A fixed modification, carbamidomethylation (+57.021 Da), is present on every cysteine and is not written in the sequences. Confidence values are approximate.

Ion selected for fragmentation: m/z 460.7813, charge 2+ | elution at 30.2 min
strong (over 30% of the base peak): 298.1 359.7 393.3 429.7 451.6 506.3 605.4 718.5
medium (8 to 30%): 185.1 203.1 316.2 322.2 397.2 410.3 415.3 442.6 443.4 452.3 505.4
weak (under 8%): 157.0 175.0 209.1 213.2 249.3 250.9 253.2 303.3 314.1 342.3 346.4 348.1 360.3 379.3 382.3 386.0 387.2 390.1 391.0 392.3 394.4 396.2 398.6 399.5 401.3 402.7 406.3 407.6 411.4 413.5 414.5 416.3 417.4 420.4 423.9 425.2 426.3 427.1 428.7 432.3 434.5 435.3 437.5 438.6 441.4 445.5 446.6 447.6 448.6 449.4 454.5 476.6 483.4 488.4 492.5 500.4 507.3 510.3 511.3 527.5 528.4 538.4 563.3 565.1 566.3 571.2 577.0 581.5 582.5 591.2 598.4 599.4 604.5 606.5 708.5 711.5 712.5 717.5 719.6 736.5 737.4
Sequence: TTIVIAHR(+10), probability 99%
Modified residues: a heavy SILAC label on R8 | Elemental formula: C34[13C]6H71N9[15N]4O11 | Mass error: +0.2 ppm | Matched intensity: 61% | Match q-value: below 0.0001 | Source protein: ABC transporter ATP-binding protein (NWMN_0613, A0A0H3KEV4) | Taxon: Staphylococcus aureus | Order taken from the database: none
Assigned peaks: {"185.1": "b(2)-H2O or y(1)", "203.1": "b(2)", "316.2": "b(3)", "322.2": "y(2)", "359.7": "y(6) 2+", "393.3": "y(3)", "394.4": "y(3) 13C", "397.2": "b(4)-H2O", "410.3": "y(7) 2+", "415.3": "b(4)", "416.3": "b(4) 13C", "451.6": "p-H2O 2+", "506.3": "y(4)", "507.3": "y(4) 13C", "510.3": "b(5)-H2O", "511.3": "b(5)-H2O 13C", "528.4": "b(5)", "599.4": "b(6)", "605.4": "y(5)", "606.5": "y(5) 13C", "718.5": "y(6)", "719.6": "y(6) 13C", "736.5": "b(7)", "737.4": "b(7) 13C"}

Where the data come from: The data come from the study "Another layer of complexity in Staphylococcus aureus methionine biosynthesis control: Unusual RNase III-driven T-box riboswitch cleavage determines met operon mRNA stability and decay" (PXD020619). The sample was taken from Staphylococcus aureus subsp. aureus str. Newman. The proteins underwent trypsin digestion. Fragmented by CID. Expect fragment mass errors of up to 0.5 m/z.